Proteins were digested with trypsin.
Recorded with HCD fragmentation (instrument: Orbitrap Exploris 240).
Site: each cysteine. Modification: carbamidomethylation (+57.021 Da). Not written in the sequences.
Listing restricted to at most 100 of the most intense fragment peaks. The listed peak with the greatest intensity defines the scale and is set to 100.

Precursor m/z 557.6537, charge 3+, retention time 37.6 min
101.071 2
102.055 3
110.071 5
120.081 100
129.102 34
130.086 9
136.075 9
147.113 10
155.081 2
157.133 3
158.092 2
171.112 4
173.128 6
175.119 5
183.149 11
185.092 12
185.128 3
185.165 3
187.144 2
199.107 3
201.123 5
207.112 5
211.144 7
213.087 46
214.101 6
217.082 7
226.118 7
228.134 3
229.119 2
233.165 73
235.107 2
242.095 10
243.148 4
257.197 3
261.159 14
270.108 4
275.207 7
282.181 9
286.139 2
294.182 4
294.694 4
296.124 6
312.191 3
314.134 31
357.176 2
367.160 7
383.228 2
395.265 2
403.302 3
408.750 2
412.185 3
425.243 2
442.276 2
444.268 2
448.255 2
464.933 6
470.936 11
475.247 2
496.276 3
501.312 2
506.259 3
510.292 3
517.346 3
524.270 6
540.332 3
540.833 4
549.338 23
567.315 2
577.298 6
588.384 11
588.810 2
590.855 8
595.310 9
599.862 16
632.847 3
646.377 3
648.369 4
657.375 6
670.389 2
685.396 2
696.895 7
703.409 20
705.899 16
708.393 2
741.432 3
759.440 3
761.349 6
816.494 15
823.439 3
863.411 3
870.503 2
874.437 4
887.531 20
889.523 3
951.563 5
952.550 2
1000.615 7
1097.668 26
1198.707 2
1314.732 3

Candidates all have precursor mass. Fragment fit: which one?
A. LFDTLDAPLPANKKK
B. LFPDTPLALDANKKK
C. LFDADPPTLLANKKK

LFPDTPLALDANKKK, listed as B. The b and y ions that match come to 8 for A, 19 for B and 8 for C.

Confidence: almost certain
Fragment ions:
- 120.081: imm. F
- 129.102: y1-H2O
- 130.086: y1-NH3
- 147.113: y1
- 157.133: internal LA-CO
- 171.112: internal TP-CO
- 183.149: internal PL-CO
- 185.092: internal PD-CO
- 185.128: internal LA
- 199.107: internal TP
- 201.123: internal LD-CO
- 211.144: internal PL
- 213.087: internal PD
- 217.082: internal DT
- 229.119: internal LD
- 233.165: a2
- 243.148: b2-H2O
- 257.197: y2-H2O
- 261.159: b2
- 275.207: y2
- 282.181: internal PLA
- 294.182: internal TPL-H2O
- 294.694: y5++
- 296.124: internal PDT-H2O
- 312.191: internal TPL
- 314.134: internal PDT
- 383.228: internal TPLA
- 395.265: internal PLAL
- 403.302: y3
- 408.750: y7++
- 442.276: internal ANKK
- 444.268: y8++
- 470.936: y13+++
- 510.292: internal PLALD
- 517.346: y4
- 524.270: internal PDTPL
- 540.332: y10-H2O++
- 540.833: y10-H2O++ iso1
- 549.338: y10++
- 588.384: y5
- 590.855: y11-H2O++
- 595.310: internal PDTPLA
- 599.862: y11++
- 648.369: y12-H2O++
- 657.375: y12++
- 685.396: y6-H2O
- 696.895: y13-H2O++
- 703.409: y6
- 705.899: y13++
- 816.494: y7
- 870.503: y8-NH3
- 887.531: y8
- 1000.615: y9
- 1097.668: y10
- 1198.707: y11